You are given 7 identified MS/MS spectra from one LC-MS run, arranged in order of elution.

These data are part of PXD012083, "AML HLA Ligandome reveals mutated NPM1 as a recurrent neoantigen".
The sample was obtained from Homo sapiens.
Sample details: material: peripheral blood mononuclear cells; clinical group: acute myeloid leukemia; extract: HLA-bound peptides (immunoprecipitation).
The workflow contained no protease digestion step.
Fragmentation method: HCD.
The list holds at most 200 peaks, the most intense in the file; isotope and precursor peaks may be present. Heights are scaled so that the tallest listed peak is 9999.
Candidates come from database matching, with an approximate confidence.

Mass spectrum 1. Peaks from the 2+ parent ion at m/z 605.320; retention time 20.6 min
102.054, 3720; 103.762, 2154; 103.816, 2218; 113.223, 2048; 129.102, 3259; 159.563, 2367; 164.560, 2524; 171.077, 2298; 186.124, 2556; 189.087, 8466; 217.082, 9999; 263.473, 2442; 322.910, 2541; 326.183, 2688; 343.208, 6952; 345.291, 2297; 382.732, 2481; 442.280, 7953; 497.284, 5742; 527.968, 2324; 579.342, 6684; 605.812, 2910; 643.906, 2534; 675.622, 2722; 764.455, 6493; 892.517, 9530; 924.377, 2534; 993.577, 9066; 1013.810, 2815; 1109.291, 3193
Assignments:
102.054: immonium E
186.124: int(GK)
189.087: a2
217.082: b2
326.183: y3-NH3
343.208: y3
382.732: y7(2+)
442.280: y4
497.284: y10(2+)
579.342: y5
764.455: y7
892.517: y9
993.577: y10
Match: SETGAGKHVPRA
Probability correct: 99%
Share of listed intensity explained: 66%
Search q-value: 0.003
Measured neutral mass: 1208.625 Da

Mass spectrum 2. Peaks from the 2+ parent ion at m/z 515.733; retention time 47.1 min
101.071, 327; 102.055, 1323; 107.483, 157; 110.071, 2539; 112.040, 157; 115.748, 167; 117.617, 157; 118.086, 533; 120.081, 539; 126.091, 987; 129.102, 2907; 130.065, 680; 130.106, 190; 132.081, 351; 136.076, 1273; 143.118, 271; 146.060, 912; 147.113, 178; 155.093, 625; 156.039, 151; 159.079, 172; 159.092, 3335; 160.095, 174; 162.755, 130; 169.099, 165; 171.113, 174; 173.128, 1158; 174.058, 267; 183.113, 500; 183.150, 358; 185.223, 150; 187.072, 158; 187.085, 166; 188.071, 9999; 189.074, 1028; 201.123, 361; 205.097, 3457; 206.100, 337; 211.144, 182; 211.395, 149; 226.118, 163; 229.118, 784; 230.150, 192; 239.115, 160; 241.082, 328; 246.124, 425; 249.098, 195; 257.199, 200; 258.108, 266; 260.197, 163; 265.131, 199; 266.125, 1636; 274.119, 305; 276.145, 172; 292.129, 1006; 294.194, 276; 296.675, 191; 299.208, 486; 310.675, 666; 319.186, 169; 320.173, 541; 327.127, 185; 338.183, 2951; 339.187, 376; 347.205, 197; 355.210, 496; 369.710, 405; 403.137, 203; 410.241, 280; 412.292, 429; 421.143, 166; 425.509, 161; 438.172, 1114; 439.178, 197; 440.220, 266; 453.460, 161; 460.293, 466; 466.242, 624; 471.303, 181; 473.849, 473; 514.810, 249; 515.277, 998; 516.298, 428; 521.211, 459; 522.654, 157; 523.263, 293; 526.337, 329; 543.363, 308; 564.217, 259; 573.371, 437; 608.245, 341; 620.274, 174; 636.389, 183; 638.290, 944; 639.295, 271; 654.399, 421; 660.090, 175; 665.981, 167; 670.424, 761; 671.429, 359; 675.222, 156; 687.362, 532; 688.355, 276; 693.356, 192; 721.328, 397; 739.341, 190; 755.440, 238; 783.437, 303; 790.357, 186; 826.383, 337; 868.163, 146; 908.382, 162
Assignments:
101.071: immonium Q
110.071: immonium H
159.092: immonium W
160.095: immonium W 13C
173.128: a2
183.113: b2-H2O
187.085: y1-H2O
201.123: b2
205.097: y1
206.100: y1 13C
274.119: y2-H2O
292.129: y2
320.173: b3-H2O
338.183: b3
339.187: b3 13C
438.172: int(HQGD)
439.178: int(HQGD) 13C
466.242: b4
523.263: b5
620.274: b6-H2O
638.290: b6
639.295: b6 13C
721.328: b7-H2O
739.341: b7
Match: TVHQGDTSW
Probability correct: 99%
Share of listed intensity explained: 33%
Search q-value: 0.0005
Measured neutral mass: 1029.451 Da

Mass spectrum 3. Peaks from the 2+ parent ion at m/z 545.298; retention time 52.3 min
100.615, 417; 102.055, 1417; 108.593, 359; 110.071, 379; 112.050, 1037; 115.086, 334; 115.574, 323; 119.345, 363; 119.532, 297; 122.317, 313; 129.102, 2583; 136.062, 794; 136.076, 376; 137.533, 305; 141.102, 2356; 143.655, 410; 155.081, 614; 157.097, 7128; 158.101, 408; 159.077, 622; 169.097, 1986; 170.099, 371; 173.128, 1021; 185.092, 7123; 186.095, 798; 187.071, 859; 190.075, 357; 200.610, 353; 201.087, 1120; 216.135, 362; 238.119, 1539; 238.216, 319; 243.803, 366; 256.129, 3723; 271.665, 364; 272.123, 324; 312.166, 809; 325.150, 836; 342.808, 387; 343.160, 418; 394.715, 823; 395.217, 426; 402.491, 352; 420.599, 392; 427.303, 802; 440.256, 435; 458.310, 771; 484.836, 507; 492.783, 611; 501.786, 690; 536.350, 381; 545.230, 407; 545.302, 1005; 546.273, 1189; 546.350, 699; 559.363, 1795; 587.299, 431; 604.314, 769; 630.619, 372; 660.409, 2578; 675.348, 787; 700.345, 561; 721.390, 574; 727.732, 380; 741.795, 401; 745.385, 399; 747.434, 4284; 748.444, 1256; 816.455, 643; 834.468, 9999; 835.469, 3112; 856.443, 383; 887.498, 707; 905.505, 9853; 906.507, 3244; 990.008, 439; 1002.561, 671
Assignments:
141.102: int(PA-CO)
157.097: a2
158.101: a2 13C
159.077: int(AS)
169.097: int(PA)
170.099: int(PA) 13C
185.092: b2
186.095: b2 13C
238.119: b3-H2O
256.129: b3
271.665: y5-NH3(2+)
325.150: b4-H2O
343.160: b4
458.310: y4
492.783: y10-H2O(2+)
501.786: y10(2+)
545.302: parent(2+)
559.363: y5
660.409: y6
747.434: y7
816.455: y8-H2O
834.468: y8
835.469: y8 13C
887.498: y9-H2O
905.505: y9
906.507: y9 13C
1002.561: y10
Match: SPASSTTARVI
Probability correct: 99%
Share of listed intensity explained: 69%
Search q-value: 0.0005
Measured neutral mass: 1088.581 Da

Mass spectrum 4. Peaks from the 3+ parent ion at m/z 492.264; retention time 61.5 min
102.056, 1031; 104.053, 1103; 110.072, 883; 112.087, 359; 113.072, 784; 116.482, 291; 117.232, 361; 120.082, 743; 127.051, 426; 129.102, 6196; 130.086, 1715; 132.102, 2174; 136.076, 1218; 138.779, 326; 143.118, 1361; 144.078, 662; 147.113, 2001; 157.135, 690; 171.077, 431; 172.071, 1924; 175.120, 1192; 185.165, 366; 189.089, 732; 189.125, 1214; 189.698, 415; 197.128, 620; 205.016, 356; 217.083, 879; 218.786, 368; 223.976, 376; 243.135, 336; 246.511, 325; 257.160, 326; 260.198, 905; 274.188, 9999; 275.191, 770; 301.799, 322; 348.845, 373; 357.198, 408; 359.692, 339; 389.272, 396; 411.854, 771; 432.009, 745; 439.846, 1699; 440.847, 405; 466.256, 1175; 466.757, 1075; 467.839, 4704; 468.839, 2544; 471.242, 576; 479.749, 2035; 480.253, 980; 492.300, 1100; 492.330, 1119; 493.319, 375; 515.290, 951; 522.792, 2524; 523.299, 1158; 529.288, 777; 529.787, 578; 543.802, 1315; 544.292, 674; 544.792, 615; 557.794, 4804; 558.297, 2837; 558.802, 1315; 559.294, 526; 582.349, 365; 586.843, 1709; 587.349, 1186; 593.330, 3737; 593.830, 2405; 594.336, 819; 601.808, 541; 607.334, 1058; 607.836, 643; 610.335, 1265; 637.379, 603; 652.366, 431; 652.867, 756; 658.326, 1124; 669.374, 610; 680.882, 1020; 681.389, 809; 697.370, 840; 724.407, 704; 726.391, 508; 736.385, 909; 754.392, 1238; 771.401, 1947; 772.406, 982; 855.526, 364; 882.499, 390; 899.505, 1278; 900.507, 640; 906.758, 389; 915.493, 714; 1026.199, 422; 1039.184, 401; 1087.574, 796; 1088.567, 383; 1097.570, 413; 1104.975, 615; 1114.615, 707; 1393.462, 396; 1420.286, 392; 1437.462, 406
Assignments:
102.056: immonium E
104.053: immonium M
112.087: immonium R-NH3
144.078: a2
172.071: b2
175.120: y1
243.135: y4-NH3(2+)
257.160: y2-NH3
274.188: y2
275.191: y2 13C
466.256: y8(2+)
466.757: y8(2+) 13C
522.792: y9(2+)
523.299: y9(2+) 13C
543.802: b10(2+)
544.292: b5
586.843: y10(2+)
587.349: y10(2+) 13C
652.366: y11(2+)
680.882: y12(2+)
681.389: y12(2+) 13C
Match: NGMKLSGREIDVR
Probability correct: 99%
Share of listed intensity explained: 26%
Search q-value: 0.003
Measured neutral mass: 1473.770 Da

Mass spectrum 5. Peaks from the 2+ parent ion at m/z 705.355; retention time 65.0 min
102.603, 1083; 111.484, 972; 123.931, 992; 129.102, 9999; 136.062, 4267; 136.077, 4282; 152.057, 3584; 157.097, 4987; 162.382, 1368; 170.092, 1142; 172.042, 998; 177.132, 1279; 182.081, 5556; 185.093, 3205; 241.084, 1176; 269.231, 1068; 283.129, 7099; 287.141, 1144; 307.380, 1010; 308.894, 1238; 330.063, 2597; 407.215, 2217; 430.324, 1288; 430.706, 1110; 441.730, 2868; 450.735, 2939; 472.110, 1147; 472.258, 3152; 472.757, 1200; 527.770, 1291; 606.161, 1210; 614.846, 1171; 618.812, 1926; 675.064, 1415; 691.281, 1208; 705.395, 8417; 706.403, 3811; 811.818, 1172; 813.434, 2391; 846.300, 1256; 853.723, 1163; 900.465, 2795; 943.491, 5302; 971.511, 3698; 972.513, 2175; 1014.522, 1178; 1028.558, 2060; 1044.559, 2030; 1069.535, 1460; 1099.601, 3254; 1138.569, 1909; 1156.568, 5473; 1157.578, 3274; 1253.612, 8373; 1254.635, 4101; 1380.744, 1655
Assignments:
129.102: a2
136.077: immonium Y
157.097: b2
182.081: y1
283.129: y2
1069.535: y10
1156.568: y11
1157.578: y11 13C
1253.612: y12
Match: GVPSTGRISNSATY
Probability correct: 90%
Share of listed intensity explained: 34%
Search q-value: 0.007
Measured neutral mass: 1408.695 Da

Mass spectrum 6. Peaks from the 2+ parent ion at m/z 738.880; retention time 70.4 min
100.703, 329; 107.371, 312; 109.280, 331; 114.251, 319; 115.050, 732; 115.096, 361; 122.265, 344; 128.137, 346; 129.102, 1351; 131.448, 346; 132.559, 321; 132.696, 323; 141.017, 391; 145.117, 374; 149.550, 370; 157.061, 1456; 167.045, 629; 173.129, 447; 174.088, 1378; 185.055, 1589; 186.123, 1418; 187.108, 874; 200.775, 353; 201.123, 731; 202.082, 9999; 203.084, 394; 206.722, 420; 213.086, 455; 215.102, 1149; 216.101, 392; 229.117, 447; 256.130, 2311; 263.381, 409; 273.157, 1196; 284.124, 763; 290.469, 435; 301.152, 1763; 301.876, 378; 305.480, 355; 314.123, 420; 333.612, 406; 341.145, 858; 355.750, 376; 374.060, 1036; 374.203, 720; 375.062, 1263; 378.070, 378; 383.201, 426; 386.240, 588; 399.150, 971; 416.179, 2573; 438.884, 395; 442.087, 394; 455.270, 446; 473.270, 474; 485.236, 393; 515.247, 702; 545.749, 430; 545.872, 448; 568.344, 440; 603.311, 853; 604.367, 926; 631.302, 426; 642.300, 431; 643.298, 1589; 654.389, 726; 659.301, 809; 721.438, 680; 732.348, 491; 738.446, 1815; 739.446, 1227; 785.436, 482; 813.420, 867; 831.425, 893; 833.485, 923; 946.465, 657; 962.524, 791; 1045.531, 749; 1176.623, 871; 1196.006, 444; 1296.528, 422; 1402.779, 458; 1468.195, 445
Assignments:
174.088: a2
185.055: b2-NH3
202.082: b2
203.084: b2 13C
273.157: a3
284.124: b3-NH3
301.152: b3
374.203: int(SGKT)
386.240: int(GKTV)
399.150: b4-NH3
416.179: b4
515.247: b5
604.367: y6
833.485: y8
962.524: y9
1176.623: y11
Match: SNVDVETQSGKTVI
Probability correct: 90%
Share of listed intensity explained: 38%
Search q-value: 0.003
Measured neutral mass: 1475.745 Da

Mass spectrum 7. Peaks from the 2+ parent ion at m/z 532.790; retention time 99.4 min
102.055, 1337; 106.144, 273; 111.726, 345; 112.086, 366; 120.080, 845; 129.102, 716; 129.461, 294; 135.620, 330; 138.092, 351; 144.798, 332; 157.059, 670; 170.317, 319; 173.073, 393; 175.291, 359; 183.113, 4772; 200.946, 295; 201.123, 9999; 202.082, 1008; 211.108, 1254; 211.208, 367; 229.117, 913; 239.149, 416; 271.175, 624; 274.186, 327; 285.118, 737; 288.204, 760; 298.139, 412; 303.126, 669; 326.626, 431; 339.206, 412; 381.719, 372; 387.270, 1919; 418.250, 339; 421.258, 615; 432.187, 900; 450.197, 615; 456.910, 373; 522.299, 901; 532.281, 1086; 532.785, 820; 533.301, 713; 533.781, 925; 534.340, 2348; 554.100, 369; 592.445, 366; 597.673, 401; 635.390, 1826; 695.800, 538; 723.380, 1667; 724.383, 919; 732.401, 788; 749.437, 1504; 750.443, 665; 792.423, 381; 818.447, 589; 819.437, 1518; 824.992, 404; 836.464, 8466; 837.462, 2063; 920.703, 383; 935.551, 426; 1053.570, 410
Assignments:
102.055: a1
112.086: immonium R-NH3
120.080: immonium F
201.123: a2
202.082: int(SN)
211.108: b2-H2O
229.117: b2
271.175: y2-NH3
288.204: y2
298.139: b3-H2O
387.270: y3
450.197: int(SNTF)
635.390: y5
732.401: y6-NH3
749.437: y6
750.443: y6 13C
818.447: y7-H2O
819.437: y7-NH3
836.464: y7
837.462: y7 13C
935.551: y8
Match: EVSNTFVRL
Probability correct: 99%
Share of listed intensity explained: 57%
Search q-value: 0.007
Measured neutral mass: 1063.565 Da